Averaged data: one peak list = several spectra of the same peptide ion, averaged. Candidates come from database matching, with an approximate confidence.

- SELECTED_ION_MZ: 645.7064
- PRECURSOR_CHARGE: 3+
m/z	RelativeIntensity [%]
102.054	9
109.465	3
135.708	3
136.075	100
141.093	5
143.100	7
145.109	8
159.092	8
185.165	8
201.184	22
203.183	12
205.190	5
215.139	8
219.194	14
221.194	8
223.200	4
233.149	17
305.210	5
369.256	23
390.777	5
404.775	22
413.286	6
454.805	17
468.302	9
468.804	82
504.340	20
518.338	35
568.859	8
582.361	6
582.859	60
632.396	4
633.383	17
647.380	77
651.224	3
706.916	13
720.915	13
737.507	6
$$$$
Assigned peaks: 233.149 is y2, 737.507 is b1, 369.256 is b1 2+, 404.775 is b2 2+, 468.804 is b3 2+, 518.338 is b4 2+, 582.859 is b5 2+, 647.380 is b6 2+, 720.915 is b7 2+, 102.054 is y1-H2O, 215.139 is y2-H2O, 136.075 is immonium Y, 305.210 is intact tag
Candidates:
- [+304.2054]-K[+304.2054]AQVEEFYVIT | firm
Mods: an iTRAQ 8-plex tag on the N-terminus and an iTRAQ 8-plex tag on K1
Elemental formula: C76[13C]14H143N19[15N]2O25
Calculated mass: 1934.0974 Da
Backbone bonds with an ion: 8 of 10

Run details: Material from Arabidopsis thaliana was analysed. Fragmentation type: HCD.